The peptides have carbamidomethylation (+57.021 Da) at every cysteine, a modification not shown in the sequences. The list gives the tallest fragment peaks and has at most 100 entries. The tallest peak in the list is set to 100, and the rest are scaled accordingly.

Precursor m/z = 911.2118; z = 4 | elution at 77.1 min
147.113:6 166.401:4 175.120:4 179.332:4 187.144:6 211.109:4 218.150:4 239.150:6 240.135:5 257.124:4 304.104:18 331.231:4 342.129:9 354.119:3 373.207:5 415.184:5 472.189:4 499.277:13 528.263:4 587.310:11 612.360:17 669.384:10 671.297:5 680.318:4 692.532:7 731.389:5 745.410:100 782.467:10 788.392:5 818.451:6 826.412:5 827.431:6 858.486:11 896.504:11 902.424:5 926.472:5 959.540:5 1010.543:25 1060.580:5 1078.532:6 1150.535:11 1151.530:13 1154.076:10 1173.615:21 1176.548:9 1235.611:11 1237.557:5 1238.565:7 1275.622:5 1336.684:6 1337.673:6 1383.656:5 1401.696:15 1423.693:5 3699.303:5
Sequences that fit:
1) RGWVLGLNNYYSFASQQQKPEDTTIPSTELAK (65%)
2) RGWVLGINNYYSFASQQQKPEDTTIPSTELAK (30%)
These differ only by I and L, which have the same mass.
What each peak is under the best match: {"147.113": "y1", "218.150": "y2", "257.124": "int QQ", "331.231": "y3", "342.129": "int PED", "373.207": "y7(2+)", "415.184": "int PSTE", "499.277": "b4", "528.263": "int PSTEL", "587.310": "b10(2+)", "612.360": "b5", "669.384": "b6", "745.410": "y7", "782.467": "b7", "858.486": "y8", "896.504": "b8", "959.540": "y9", "1010.543": "b9", "1060.580": "y10", "1173.615": "b10", "1336.684": "b11", "1383.656": "b24-H2O(2+)", "1401.696": "y13", "1423.693": "b12"}

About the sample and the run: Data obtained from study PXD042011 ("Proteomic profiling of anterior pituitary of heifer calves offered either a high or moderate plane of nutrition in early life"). Sample from Bos taurus. Sample details: material: anterior pituitary; time: 21 weeks of age. Protease: trypsin. Acquisition details: instrument Q Exactive HF, fragmentation HCD.